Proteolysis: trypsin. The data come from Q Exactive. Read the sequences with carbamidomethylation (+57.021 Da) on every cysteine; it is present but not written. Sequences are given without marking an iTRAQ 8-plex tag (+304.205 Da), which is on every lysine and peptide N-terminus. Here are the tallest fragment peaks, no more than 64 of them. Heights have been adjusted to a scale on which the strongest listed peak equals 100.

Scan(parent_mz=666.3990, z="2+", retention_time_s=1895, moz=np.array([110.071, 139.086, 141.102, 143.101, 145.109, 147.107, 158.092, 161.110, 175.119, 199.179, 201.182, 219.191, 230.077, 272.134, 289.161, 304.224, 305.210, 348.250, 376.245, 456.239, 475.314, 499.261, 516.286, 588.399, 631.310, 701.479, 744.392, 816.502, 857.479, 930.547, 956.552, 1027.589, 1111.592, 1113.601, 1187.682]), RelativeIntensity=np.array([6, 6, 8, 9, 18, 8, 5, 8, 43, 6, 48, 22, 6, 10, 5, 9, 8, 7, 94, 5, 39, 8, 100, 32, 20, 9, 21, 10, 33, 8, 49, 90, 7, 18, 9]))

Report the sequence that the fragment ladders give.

Since the precursor at m/z 666.3990 has charge 2+, its neutral mass is 1330.783 Da.

From the C-terminus, the y series, with water plus one proton (19.018) as its origin:
y1 175.119: +156.101 = R
y2 289.161: +114.042 = N
y4 516.286: +227.125 = a gap that may be A + R, or L/I + N, or Q + V (this step gives no order)
y5 631.310: +115.024 = D
y6 744.392: +113.082 = L/I
y7 857.479: +113.087 = L/I
y8 956.552: +99.073 = V
From the last y ion to the intact peptide (MH+): 375.24 = A with the terminal +304.21

b series, reading in from the N-terminus, initial value a proton (1.007):
b1 376.245: +375.238 = A with the terminal +304.21
b2 475.314: +99.069 = V
b3 588.399: +113.085 = L/I
b4 701.479: +113.080 = L/I
b5 816.502: +115.023 = D
b6 930.547: +114.045 = N
Between the last b ion and the whole peptide (MH+ - H2O): 383.23 = residues left unassigned

Joining the ladders at b 930.547 and y 289.161: 113.09 = L/I

The sequence assigned to this spectrum is AVLIDNINR, and its computed mass is 1330.788 Da. The steps do not tell L from I, so the letters chosen there are not shown by the ladders.

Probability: 99%
Peak assignments:
- y1-NH3, 158.09
- y1, 175.12
- internal DN, 230.08
- y2-NH3, 272.13
- y2, 289.16
- whole tag, 305.21
- a1, 348.25
- b1, 376.25
- internal LIDN, 456.24
- b2, 475.31
- y4-NH3, 499.26
- y4, 516.29
- b3, 588.40
- y5, 631.31
- b4, 701.48
- y6, 744.39
- b5, 816.50
- y7, 857.48
- b6, 930.55
- y8, 956.55